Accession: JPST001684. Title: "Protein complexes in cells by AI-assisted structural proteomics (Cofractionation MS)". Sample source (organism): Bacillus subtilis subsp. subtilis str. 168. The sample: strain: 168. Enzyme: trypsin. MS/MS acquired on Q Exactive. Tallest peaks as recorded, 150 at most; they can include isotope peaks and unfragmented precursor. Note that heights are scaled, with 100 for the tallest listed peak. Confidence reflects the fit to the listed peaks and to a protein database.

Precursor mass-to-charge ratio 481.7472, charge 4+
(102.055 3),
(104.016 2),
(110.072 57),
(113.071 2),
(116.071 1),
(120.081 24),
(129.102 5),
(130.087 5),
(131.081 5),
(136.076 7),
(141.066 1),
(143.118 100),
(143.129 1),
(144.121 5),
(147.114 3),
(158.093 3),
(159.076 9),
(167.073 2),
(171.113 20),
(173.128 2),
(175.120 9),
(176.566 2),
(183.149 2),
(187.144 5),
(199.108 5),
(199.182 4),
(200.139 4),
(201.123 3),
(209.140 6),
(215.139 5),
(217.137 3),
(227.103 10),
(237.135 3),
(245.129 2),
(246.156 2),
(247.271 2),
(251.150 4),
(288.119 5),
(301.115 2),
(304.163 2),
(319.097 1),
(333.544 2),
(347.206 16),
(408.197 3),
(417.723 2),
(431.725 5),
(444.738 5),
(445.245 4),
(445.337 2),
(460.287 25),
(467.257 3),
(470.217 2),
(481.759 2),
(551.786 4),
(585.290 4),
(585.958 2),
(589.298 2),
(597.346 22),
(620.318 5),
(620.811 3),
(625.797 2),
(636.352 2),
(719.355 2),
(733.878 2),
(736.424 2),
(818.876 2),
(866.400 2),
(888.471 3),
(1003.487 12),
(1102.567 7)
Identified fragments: y1 175.120; y2 246.156; y3 347.206; y4 460.287; y5 597.346; y8 888.471; y8++ 444.738; y9 1003.487; y10 1102.567; y10++ 551.786; y11++ 620.318; y13++ 733.878; y16+++ 585.290; b2 171.113; y1-NH3 158.093; a2 143.118; TG-CO internal 131.081; TG-H2O internal 141.066; TG internal 159.076; IT-CO internal 187.144; HV-CO internal 209.140; IT internal 215.139; HV internal 237.135; LH internal 251.150; TGE internal 288.119; GEN internal 301.115; immonium E 102.055; immonium H 110.072; immonium F 120.081; a2 iso1 144.121
Best candidate: GITGENLHVDSGFHITAR
Match probability: 99%
Runners-up: -
Formula: C83H130N26O27
Theoretical neutral mass: 1922.9599 Da
Mass error: -0.1 ppm
Explained intensity: 77%
Bond coverage: 11 of 17
Source protein: Enoyl-[acyl-carrier-protein] reductase [NADH] FabI (fabI, P54616)
Species: Bacillus subtilis
Observed mass: 1922.960 Da